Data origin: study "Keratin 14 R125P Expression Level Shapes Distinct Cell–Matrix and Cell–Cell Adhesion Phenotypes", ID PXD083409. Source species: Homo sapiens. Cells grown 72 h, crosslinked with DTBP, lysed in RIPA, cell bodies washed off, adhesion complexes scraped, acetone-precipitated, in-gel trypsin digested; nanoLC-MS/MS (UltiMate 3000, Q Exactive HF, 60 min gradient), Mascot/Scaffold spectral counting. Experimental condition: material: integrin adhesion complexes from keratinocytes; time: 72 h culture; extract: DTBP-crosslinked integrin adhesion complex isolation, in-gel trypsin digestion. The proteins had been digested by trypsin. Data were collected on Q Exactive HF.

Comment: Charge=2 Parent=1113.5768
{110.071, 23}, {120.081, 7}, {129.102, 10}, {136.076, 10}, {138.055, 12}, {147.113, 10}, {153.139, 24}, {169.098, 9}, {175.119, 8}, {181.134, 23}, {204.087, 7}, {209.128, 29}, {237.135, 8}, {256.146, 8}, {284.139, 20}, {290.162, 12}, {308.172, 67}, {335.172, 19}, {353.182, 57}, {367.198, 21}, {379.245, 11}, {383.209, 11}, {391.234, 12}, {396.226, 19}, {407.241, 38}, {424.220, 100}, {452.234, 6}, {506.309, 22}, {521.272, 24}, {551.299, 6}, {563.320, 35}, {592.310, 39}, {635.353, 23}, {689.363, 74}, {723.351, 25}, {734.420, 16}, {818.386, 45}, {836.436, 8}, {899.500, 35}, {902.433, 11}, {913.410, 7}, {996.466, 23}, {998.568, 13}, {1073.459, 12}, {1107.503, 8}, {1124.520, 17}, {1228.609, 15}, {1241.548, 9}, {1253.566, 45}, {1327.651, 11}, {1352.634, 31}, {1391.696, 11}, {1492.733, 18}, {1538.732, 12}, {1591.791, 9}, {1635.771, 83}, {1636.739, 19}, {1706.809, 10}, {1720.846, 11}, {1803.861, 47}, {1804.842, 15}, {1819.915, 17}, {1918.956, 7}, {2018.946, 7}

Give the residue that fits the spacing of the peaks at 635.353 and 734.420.
Here the gap is 99.067, a match for valine (V) with its residue mass of 99.068.

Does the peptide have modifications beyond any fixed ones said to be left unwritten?
The answer is no.

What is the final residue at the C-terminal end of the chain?
Lysine [K].

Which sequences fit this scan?
GLHVVEVTYDDVPIPNSPFK - very high

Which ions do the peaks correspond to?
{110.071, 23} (Imm-H), {120.081, 7} (Imm-F), {129.102, 10} (y1-H2O), {136.076, 10} (Imm-Y), {138.055, 12} (?), {147.113, 10} (y1), {153.139, 24} (?), {169.098, 9} (?), {175.119, 8} (?), {181.134, 23} (?), {204.087, 7} (?), {209.128, 29} (?), {237.135, 8} (?), {256.146, 8} (?), {284.139, 20} (?), {290.162, 12} (b3-H2O), {308.172, 67} (b3), {335.172, 19} (?), {353.182, 57} (?), {367.198, 21} (?), {379.245, 11} (a4), {383.209, 11} (?), {391.234, 12} (y3), {396.226, 19} (?), {407.241, 38} (b4), {424.220, 100} (?), {452.234, 6} (?), {506.309, 22} (b5), {521.272, 24} (?), {551.299, 6} (?), {563.320, 35} (?), {592.310, 39} (y5), {635.353, 23} (b6), {689.363, 74} (y6), {723.351, 25} (?), {734.420, 16} (b7), {818.386, 45} (?), {836.436, 8} (?), {899.500, 35} (y8), {902.433, 11} (?), {913.410, 7} (?), {996.466, 23} (?), {998.568, 13} (y9), {1073.459, 12} (?), {1107.503, 8} (?), {1124.520, 17} (?), {1228.609, 15} (?), {1241.548, 9} (?), {1253.566, 45} (?), {1327.651, 11} (b12), {1352.634, 31} (?), {1391.696, 11} (y12), {1492.733, 18} (y13), {1538.732, 12} (?), {1591.791, 9} (y14), {1635.771, 83} (?), {1636.739, 19} (?), {1706.809, 10} (?), {1720.846, 11} (y15), {1803.861, 47} (?), {1804.842, 15} (?), {1819.915, 17} (y16), {1918.956, 7} (?), {2018.946, 7} (?)

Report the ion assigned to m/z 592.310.
The signal at m/z 592.310 corresponds to y5, namely the last 5 residues (NSPFK), charge 1+.